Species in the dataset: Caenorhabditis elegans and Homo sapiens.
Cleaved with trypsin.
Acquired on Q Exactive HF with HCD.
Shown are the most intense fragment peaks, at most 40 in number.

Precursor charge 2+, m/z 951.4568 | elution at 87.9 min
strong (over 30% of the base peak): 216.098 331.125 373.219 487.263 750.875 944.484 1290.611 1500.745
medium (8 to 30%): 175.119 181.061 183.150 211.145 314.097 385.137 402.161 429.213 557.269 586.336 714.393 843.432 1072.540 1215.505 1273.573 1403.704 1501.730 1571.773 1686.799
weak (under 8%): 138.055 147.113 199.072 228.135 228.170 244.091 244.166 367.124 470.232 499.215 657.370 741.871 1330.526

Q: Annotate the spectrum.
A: 175.119: y1 +R; 373.219: y3 +PT; 487.263: y4 +N; 586.336: y5 +V; 657.370: y6 +A; 714.393: y7 +G; 843.432: y8 +E; 944.484: y9 +T; 1072.540: y10 +Q; 1290.611: y11 +W[+31.9898]; 1403.704: y12 +I; 1500.745: y13 +P; 750.875: y13 2+; 1571.773: y14 +A; 1686.799: y15 +D; 216.098: b2 +SQ; 331.125: b3 +D; 402.161: b4 +A; 499.215: b5 +P; 470.232: y4-NH3; 1273.573: y11-NH3; 741.871: y13-H2O 2+; 199.072: b2-NH3; 314.097: b3-NH3; 385.137: b4-NH3; 183.150: internal-PI-CO; 211.145: internal-PI; 228.135: internal-GAV; 244.091: internal-QD; 429.213: internal-PIW[+31.9898]; 557.269: internal-PIW[+31.9898]Q

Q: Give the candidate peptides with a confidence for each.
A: SQDAPIW[+31.9898]QTEGAVNPTR
Estimated confidence: 90%
Alternatives: none found

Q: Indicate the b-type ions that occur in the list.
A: b2, b3, b4 and b5.

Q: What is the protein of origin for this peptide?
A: C-type lectin domain-containing protein (clec-266, H2KZ07, Caenorhabditis elegans), residues 164 to 180.